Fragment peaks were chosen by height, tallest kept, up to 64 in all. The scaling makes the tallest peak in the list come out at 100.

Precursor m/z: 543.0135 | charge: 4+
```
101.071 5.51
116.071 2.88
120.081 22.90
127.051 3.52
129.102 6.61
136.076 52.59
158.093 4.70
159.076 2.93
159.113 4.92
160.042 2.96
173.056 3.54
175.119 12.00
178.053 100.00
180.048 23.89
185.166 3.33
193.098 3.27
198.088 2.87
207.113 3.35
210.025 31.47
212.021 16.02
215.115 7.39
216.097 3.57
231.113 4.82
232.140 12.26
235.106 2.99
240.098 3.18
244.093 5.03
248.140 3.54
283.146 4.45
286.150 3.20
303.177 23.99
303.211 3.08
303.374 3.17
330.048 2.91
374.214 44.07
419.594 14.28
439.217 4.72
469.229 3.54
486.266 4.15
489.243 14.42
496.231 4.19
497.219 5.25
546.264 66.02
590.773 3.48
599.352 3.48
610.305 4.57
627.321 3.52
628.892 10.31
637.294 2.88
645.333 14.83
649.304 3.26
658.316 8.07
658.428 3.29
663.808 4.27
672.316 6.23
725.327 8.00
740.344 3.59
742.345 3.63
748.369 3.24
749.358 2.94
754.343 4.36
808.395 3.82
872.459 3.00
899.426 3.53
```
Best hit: QFTHIDKEQSFYVGDAAGR (high, 99%)
Error: -1.7 ppm
Matched intensity: 54%
Cleavages seen: 10 of 18
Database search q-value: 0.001
Observed mass: 2168.025 Da
Stretches of unproven order: Q1-I5, K7-F11
Annotated peaks:
y1 +R 175.119
y2 +G 232.140
y3 +A 303.177
y4 +A 374.214
y5 +D 489.243
y6 +G 546.264
y7 +V 645.333
y8 +Y 808.395
b5 627.321
b6 +D 742.345
y1-NH3 158.093
y2-NH3 215.115
y3-NH3 286.150
y9-H2O 2+ 469.229
b4-H2O 496.231
b4-NH3 497.219
b5-NH3 610.305
b6-NH3 725.327
b11-H2O 2+ 672.316
b12-NH3 2+ 754.343
a1 101.071
a2 248.140
internal GD 173.056
internal QS-H2O 198.088
internal SF-CO 207.113
internal QS 216.097
internal SF 235.106
internal GDA 244.093
imm F 120.081
imm Y 136.076

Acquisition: The digest was prepared with trypsin. Run on Q Exactive, fragmented with HCD.